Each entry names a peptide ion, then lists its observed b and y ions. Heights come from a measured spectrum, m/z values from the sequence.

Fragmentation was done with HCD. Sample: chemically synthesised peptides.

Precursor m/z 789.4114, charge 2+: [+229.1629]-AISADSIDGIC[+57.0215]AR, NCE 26
175.119 11 y1
246.156 3 y2
301.207 28 b1
406.187 3 y3
414.291 28 b2
501.323 9 b3
519.271 1 y4
572.361 7 b4
576.292 100 y5
687.387 51 b5
691.319 5 y6
774.419 11 b6
804.403 2 y7
887.504 6 b7
891.435 42 y8
1002.531 69 b8
1006.462 7 y9
1059.552 9 b9
1077.499 6 y10
1164.531 21 y11
1172.636 11 b10
1277.615 16 y12
1332.667 2 b11
1403.704 4 b12

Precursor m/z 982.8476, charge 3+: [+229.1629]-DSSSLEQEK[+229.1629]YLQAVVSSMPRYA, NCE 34
345.197 77 b1
432.229 23 b2
506.272 46 y4
519.261 15 b3
606.293 38 b4
637.313 15 y5
719.377 31 b5
724.345 15 y6
731.893 100 b9²⁺
811.377 46 y7
813.425 85 b10²⁺
848.420 46 b6
869.967 77 b11²⁺
910.445 54 y8
921.511 46 y14²⁺
933.996 92 b12²⁺
969.515 92 b13²⁺
976.478 23 b7
986.032 8 y15²⁺
1009.514 38 y9
1019.049 62 b14²⁺
1050.062 31 y16²⁺
1068.583 31 b15²⁺
1080.551 46 y10
1105.521 23 b8
1112.099 8 b16²⁺
1114.583 8 y17²⁺
1208.609 54 y11
1214.641 8 y19²⁺
1301.673 23 y21²⁺
1321.693 38 y12
1484.757 31 y13

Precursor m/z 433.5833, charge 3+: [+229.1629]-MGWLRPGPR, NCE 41
175.119 30 y1
213.627 5 y4²⁺
272.172 9 y2
329.193 16 y3
348.219 2 y6²⁺
361.211 23 b1
418.232 61 b2
426.246 100 y4
437.252 13 b5²⁺
469.770 14 y8²⁺
485.778 2 b6²⁺
514.289 16 b7²⁺
604.311 56 b3
717.396 13 b4
938.532 3 y8